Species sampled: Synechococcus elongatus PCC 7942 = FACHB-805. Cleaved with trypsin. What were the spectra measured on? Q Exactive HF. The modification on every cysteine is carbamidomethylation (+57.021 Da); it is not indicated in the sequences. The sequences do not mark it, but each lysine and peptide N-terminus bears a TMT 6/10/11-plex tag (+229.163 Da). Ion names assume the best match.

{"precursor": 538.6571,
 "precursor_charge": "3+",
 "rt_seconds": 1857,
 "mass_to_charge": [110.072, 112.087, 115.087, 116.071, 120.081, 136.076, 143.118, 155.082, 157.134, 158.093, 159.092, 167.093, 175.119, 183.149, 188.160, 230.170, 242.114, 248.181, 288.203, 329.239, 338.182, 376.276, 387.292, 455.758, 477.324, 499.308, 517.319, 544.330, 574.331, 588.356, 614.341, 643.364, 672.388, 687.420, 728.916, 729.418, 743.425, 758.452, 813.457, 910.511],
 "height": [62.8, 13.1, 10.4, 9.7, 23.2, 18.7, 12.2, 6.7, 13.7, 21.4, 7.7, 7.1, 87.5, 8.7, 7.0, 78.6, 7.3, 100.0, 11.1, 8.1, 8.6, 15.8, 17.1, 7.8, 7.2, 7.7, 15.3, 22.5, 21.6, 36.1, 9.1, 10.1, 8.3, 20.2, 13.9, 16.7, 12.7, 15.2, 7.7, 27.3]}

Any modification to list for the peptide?
No.

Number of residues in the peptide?
Residues: 13.

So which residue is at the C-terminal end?
That is arginine (R).

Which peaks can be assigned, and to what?
175.119: y1 +R | 643.364: y12++ | 329.239: b1 +V | 517.319: b3 +ST | 588.356: b4 +A | 687.420: b5 +V | 499.308: b8++ +PGR | 158.093: y1-NH3 | 813.457: y7-NH3 | 910.511: y8-NH3 | 455.758: y8-NH3++ | 112.087: R-NH3 immonium | 230.170: whole tag

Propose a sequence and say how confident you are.
VSTAVPGREVITR - high

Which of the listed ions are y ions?
y1 and y12.